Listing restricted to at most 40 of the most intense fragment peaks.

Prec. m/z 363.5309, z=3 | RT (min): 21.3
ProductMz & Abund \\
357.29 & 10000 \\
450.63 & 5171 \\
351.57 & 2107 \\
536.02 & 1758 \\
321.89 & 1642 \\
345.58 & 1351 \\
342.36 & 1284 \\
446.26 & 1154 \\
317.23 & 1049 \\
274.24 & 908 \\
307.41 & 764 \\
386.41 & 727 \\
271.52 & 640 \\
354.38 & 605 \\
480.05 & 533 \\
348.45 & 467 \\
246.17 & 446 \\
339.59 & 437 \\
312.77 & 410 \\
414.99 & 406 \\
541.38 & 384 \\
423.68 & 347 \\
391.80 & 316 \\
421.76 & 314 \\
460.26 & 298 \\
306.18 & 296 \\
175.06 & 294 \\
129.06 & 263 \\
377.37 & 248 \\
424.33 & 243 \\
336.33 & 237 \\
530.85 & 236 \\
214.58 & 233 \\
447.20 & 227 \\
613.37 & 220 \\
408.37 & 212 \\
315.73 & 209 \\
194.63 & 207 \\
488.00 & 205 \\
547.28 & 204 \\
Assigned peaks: {"y4(2+)": 214.58, "y6(2+)": 321.89, "y3": 357.29}
Top candidate: LFWVDAD[Dehydrated]LK (confidence 30%) or LFWVD[Dehydrated]ADLK (confidence 20%) or something unlisted (confidence 50%)
The site of the modification is ambiguous.
Precursor neutral mass: 1087.571 Da

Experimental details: The origin of the sample is Mus musculus. Conditions of this sample: strain: C57BL/6J; material: soleus muscle; treatment: hypergravity. The protease here was trypsin. MS used: LTQ Orbitrap Elite. MS2 resolution: low (0.5 m/z tolerance).